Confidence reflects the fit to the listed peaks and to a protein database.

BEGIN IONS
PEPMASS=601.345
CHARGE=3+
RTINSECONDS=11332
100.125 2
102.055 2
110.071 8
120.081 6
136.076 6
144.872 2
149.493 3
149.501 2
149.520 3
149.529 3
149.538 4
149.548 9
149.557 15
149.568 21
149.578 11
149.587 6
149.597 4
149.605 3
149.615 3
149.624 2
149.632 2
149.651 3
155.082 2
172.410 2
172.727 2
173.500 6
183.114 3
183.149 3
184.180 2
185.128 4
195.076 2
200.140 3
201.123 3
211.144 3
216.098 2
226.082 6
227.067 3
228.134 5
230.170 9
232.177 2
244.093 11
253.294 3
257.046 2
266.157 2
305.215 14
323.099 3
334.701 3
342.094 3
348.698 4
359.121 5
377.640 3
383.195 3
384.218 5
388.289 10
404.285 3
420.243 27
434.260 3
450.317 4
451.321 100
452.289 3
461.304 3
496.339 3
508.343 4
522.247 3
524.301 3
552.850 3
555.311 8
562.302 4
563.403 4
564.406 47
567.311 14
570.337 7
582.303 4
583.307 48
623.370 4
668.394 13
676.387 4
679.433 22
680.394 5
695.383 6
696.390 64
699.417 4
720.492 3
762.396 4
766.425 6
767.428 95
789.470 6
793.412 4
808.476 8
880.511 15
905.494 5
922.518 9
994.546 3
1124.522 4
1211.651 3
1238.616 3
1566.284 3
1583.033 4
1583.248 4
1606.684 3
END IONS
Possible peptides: {"(+304.21)-DYIALNEDLK(+304.21)": "fair", "(+304.21)-DYLALNEDLK(+304.21)": "speculative"}
Leucine and isoleucine cannot be told apart here.
Precursor neutral mass: 1801.013 Da
Peak identities (first sequence): immonium E = 102.06, immonium Y = 136.08, int(IA) = 185.13, int(LN-28) = 200.14, int(NE-28) = 216.10, int(NE-18) = 226.08, int(LN) = 228.13, int(NE) = 244.09, cleaved tag = 305.22, int(NED) = 359.12, b1 = 420.24, y1 = 451.32, a2 = 555.31, y2 = 564.41, b2 = 583.31, a3 = 668.39, y3 = 679.43, b3 = 696.39, b4 = 767.43, y4 = 808.48, b5 = 880.51, y5-17 = 905.49, y5 = 922.52, b6 = 994.55, b8 = 1238.62

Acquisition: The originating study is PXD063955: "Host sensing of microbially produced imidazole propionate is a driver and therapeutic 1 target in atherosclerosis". The sample derives from Mus musculus. Proteins were digested with trypsin. Spectra were acquired by HCD fragmentation; the instrument was Orbitrap Fusion.